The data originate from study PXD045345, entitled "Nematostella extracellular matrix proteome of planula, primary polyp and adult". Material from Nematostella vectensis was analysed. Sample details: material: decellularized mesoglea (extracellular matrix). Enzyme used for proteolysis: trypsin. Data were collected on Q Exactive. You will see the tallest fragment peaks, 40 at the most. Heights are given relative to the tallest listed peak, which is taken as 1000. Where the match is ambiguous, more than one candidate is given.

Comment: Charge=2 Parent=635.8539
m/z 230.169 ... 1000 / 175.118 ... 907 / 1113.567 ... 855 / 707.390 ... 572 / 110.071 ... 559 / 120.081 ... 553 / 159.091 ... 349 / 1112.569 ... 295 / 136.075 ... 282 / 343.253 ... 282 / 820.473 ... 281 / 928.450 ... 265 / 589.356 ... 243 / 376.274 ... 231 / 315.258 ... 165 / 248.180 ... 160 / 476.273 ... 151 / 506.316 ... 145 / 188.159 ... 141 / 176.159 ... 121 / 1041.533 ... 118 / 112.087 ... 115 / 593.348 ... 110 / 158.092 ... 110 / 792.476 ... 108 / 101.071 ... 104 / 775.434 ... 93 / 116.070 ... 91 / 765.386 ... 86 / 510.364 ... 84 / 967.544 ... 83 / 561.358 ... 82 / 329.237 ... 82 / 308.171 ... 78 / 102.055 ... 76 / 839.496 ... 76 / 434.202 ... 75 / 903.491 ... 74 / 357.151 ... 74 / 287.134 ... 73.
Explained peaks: tag ion 230.169; y_1 175.118; b_4 707.390; imm(F) 120.081; imm(Y) 136.075; b_1 343.253; b_5 820.473; y_7 928.450; a_1 315.258; b_2 506.316; imm(R-17) 112.087; b_3 593.348; y_1-17 158.092; a_5 792.476; y_6 765.386; b_6 967.544; imm(E) 102.055; y_3-17 434.202; y_2-17 287.134
Shortlist:
  [+229.1629]-LYSNIFER: very high
Formula: C56[13C]4H92N13[15N]O16
Cleavages seen: 7 of 7
Order taken from the database: none